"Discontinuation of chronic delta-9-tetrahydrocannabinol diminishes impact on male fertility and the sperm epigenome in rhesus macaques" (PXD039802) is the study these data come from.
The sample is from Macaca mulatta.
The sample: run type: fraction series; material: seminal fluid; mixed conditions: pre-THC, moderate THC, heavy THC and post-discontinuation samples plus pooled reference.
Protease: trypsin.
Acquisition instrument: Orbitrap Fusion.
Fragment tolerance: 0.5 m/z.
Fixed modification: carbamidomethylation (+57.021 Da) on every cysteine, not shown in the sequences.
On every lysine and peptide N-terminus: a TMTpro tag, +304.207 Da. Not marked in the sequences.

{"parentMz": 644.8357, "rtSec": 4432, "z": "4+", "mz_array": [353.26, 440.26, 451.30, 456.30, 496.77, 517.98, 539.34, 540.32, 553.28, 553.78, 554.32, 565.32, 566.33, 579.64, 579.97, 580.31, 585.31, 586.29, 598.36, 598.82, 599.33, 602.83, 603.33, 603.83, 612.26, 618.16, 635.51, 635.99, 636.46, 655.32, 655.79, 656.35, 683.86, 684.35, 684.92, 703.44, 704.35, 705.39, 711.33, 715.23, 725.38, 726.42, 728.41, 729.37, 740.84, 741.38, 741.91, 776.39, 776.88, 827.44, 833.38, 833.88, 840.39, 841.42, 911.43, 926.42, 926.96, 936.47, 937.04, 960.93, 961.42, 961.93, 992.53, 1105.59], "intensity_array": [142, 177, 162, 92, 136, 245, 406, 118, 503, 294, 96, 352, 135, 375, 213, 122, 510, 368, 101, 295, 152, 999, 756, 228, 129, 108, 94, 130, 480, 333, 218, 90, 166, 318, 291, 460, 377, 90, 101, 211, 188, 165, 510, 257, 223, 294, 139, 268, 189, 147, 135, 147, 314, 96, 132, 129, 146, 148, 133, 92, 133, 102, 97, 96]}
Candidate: REDSISGFLGNANADSVVQHR 99%
Modifications: only the fixed ones
Formula: C102[13C]7H175N33[15N]2O37
Mass error: +2.8 ppm
Intensity explained: 25%
Bond coverage: 12 of 20
Neutral mass: 2575.314 Da
Peak assignments: 539.34 -> y4, 655.32 -> b9++, 684.35 -> b10++, 840.39 -> y7, 598.82 -> b8++, 776.39 -> b12++, 740.84 -> b11++, 725.38 -> y6, 440.26 -> y3, 936.47 -> y18++, 353.26 -> b3++, 496.77 -> b6++, 833.38 -> b13++, 911.43 -> y8, 926.42 -> b15++, 540.32 -> y4 isotope, 992.53 -> b6, 841.42 -> y7 isotope